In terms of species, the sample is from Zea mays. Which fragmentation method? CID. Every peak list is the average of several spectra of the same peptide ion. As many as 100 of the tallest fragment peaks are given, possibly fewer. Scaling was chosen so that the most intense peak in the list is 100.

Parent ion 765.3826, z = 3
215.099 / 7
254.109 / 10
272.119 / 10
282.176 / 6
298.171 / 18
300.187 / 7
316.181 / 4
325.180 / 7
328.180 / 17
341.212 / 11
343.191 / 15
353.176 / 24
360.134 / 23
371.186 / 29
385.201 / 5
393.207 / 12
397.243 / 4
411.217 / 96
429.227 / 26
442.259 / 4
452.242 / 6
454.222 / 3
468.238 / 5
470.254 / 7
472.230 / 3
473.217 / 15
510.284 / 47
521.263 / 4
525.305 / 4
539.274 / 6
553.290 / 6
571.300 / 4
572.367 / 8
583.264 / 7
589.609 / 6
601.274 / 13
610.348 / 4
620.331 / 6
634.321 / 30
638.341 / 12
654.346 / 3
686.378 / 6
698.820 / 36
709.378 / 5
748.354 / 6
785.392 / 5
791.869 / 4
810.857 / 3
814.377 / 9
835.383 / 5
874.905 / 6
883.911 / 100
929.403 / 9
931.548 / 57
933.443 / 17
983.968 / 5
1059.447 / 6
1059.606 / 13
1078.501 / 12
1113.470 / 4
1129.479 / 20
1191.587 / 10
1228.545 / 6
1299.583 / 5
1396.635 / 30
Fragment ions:
525.305: y4+
654.346: y5+ +E
814.377: y6+ +C(cam)
929.403: y7+ +D
1129.479: y9+ +AE
1228.545: y10+ +V
1299.583: y11+ +A
1396.635: y12+ +P
698.820: y12++
748.354: y13++ +V
791.869: y14++ +S
835.383: y15++ +S
883.911: y16++ +P
933.443: y17++ +V
983.968: y18++ +T
215.099: b2+ +(ac)-AT
328.180: b3+ +L
429.227: b4+ +T
874.905: y16-H2O++
411.217: b4-H2O+
510.284: b5-H2O+
300.187: a3+
254.109: internal PSS-H2O
272.119: internal PSS
298.171: internal TVP
316.181: internal TLT
353.176: internal EQL-H2O
371.186: internal EQL
385.201: internal TVPS
468.238: internal PSSVP
539.274: internal PSSVPA
583.264: internal PAVAED
Interpretation: (ac)-ATLTVPSSVPAVAEDC(cam)EQLHK [confident]
PTMs: acetylation on the N-terminus and carbamidomethylation on C16 | Calculated mass: 2293.1260 Da | Explained intensity: 64% | Bonds covered: 15 of 20